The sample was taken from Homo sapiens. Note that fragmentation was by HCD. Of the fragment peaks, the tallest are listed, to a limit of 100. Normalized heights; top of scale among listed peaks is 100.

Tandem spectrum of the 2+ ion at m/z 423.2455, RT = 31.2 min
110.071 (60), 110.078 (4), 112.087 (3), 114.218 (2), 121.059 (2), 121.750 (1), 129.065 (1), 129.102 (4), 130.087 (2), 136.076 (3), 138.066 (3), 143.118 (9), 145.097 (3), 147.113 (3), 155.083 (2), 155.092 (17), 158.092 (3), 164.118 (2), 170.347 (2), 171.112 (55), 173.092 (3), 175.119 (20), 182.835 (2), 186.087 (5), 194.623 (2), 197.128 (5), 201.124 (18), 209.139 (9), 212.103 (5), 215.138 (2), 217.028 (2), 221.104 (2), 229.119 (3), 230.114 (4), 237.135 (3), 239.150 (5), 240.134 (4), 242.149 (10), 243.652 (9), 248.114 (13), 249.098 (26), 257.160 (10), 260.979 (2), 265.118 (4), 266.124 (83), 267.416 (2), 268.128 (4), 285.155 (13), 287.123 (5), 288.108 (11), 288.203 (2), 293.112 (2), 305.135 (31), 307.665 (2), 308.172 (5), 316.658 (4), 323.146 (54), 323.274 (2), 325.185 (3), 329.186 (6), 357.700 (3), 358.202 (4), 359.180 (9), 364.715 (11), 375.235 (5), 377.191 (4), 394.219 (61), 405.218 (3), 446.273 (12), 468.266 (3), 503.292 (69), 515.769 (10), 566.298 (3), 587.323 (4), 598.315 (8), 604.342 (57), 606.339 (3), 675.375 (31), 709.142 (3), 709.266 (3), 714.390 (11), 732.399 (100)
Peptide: LGATGASLR
Confidence in the match: 0.99
Alternatives: none
Molecular formula: C35H64N12O12
Calculated mass: 844.4767 Da
Protein: Hexokinase-3 (HK3, P52790)
Order not fixed by the main ion series: none
Annotated peaks:
732.399: y8
503.292: y5
604.342: y6
171.112: b2
675.375: y7
175.119: y1
201.124: int. SL
446.273: y4
714.390: y8-H2O
242.149: b3
143.118: a2
329.186: y7-H2O++
375.235: y3
212.103: int. GAT-H2O
230.114: int. GAT
145.097: int. AT-CO
158.092: y1-NH3
357.700: y8-H2O++
325.185: b4-H2O
112.087: imm. R-NH3
173.092: int. AT
288.203: y2
155.083: int. AT-H2O
129.065: int. GA